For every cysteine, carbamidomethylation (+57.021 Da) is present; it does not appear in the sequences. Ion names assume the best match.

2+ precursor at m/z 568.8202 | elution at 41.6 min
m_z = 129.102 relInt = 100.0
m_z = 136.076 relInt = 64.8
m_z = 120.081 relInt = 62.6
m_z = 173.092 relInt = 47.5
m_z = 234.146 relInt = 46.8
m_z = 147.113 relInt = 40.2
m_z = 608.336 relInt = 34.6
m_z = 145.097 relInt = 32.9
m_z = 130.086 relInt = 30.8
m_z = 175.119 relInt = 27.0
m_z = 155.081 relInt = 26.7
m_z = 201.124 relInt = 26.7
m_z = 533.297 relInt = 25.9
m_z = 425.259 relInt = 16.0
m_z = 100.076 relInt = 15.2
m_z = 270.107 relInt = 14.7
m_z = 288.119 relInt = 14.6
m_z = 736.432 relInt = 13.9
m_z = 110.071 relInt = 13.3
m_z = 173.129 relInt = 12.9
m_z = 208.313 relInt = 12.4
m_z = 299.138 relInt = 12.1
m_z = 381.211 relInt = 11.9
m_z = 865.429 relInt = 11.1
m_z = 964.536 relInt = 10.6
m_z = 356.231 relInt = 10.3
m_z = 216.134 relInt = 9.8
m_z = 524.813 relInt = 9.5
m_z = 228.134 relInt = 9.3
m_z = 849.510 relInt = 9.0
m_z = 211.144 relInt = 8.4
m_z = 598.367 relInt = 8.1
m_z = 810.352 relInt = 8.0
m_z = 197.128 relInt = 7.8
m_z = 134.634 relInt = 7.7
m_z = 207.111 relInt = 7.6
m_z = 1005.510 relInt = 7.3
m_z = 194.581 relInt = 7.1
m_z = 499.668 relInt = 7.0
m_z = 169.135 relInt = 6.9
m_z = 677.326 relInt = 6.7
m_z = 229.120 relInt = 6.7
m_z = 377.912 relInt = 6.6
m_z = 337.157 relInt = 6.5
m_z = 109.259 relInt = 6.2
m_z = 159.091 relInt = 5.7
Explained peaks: 129.102 -> y1-H2O, 120.081 -> imm F, 173.092 -> b2, 234.146 -> y2, 147.113 -> y1, 608.336 -> y5, 145.097 -> a2, 130.086 -> y1-NH3, 155.081 -> b2-H2O, 533.297 -> y9(2+), 425.259 -> y7(2+), 270.107 -> b3-H2O, 288.119 -> b3, 736.432 -> y6, 381.211 -> y3, 964.536 -> y8, 216.134 -> y2-H2O, 228.134 -> int(NL), 849.510 -> y7
Ranking:
#1 ATDLKNLFSK: 99%
Chemical formula: C51H85N13O16
Theoretical neutral mass: 1135.6237 Da
Precursor error: +1.9 ppm
Intensity explained: 63%
Precursor neutral mass: 1135.626 Da
Residues whose order the peaks leave open: N6-L7

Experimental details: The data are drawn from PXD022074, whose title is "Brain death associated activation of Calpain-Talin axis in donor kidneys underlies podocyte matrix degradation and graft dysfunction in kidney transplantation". Species: Homo sapiens. The study asks whether proteolytic degradation of podocyte cytoskeletal proteins in kidneys donated after brain death relates to post-transplant graft dysfunction. Pooled donor kidney biopsies from suboptimal and good outcome groups were separated by SDS-PAGE, and gel lanes were cut into slices for protein topography and migration analysis (PROTOMAP). Each pool was run in two aliquot lanes. Sample conditions: run type: fraction series; material: kidney cortex biopsy, pooled; fraction: gel slice 06. Digestion of the proteins employed trypsin. MS instrument: Q Exactive HF.